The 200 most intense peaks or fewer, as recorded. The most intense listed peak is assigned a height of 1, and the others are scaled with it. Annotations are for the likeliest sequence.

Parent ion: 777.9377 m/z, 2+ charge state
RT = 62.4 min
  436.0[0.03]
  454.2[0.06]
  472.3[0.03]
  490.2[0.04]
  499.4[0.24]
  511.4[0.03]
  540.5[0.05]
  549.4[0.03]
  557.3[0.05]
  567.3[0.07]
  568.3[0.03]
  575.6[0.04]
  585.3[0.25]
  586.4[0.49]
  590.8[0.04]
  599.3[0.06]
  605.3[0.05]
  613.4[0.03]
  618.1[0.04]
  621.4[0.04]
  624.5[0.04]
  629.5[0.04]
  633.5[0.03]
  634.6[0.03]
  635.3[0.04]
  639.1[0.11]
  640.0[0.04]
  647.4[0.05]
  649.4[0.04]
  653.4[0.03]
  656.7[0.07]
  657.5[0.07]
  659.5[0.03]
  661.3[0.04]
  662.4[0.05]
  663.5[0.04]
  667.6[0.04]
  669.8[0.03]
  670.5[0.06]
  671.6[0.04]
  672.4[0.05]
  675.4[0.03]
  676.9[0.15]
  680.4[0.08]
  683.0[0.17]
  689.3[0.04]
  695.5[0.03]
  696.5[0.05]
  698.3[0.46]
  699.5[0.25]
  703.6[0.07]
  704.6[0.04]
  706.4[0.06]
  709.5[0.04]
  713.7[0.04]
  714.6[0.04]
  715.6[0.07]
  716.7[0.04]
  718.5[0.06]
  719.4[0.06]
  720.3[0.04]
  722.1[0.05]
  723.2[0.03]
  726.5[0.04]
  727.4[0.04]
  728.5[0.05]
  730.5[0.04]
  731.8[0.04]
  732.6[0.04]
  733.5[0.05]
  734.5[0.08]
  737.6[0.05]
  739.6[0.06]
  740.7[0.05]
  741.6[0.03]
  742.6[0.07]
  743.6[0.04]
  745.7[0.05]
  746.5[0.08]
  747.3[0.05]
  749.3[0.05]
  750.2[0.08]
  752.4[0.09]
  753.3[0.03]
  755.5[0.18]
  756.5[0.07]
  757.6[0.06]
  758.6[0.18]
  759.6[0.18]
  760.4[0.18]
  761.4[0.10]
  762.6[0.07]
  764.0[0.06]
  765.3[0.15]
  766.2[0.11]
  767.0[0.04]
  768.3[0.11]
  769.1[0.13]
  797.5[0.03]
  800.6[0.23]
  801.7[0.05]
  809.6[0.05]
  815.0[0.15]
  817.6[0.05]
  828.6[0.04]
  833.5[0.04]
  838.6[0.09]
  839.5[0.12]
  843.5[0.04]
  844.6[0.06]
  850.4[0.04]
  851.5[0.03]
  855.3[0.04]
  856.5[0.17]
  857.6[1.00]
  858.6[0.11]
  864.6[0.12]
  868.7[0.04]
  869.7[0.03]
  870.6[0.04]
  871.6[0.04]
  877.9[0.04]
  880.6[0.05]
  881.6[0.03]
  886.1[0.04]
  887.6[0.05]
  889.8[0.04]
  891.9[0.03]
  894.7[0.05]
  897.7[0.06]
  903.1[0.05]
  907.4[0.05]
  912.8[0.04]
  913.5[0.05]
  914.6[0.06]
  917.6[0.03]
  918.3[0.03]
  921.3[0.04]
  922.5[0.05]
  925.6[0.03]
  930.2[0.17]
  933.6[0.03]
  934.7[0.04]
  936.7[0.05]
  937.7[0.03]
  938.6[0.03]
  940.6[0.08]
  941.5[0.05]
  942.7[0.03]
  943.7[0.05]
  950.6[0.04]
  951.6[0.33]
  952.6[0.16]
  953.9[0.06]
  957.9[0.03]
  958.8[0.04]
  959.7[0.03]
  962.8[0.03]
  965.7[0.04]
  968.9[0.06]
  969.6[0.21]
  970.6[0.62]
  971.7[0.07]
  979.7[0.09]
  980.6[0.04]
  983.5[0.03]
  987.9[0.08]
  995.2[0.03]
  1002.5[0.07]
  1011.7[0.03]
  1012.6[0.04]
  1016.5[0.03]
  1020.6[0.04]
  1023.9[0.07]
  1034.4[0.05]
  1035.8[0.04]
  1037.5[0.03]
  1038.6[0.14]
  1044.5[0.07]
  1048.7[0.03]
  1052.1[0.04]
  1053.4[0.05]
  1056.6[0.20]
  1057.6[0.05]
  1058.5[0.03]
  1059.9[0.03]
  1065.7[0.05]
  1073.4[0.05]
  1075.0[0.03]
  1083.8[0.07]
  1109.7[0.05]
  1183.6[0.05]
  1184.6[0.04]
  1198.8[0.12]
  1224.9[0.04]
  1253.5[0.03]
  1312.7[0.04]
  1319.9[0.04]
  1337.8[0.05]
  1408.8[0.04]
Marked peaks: 499.4 (y5) | 586.4 (y6) | 699.5 (y7) | 800.6 (y8) | 857.6 (y9) | 970.6 (y10) | 1083.8 (y11) | 1198.8 (y12) | 472.3 (b5) | 585.3 (b6) | 698.3 (b7) | 755.5 (b8) | 856.5 (b9) | 969.6 (b10) | 1056.6 (b11) | 1337.8 (b14) | 839.5 (y9-H2O) | 1065.7 (y11-H2O) | 454.2 (b5-H2O) | 567.3 (b6-H2O) | 680.4 (b7-H2O) | 951.6 (b10-H2O) | 1038.6 (b11-H2O) | 769.1 (prec-H2O 2+) | 568.3 (b6-H2O 13C) | 756.5 (b8 13C) | 801.7 (y8 13C) | 858.6 (y9 13C) | 952.6 (b10-H2O 13C) | 971.7 (y10 13C) | 1057.6 (b11 13C)
Proposed sequence: AGEVDIIGTISPALAK (99%)
Intensity explained: 40%
Backbone bonds with an ion: 9 of 15
Measured neutral mass: 1553.861 Da
Order not shown by the fragments: A1-V4, P12-L14, A15-K16

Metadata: Sample details: run type: fraction series; organism: Methanosaeta and Candidatus Velamenicoccus archaeovorus (enrichment culture); material: cells; medium: methanogenic medium with limonene as carbon source; fraction: gel slice 10. The peptides come from proteins digested with trypsin. Acquisition: CID on LTQ Orbitrap Velos. Fragment tolerance: 0.5 m/z.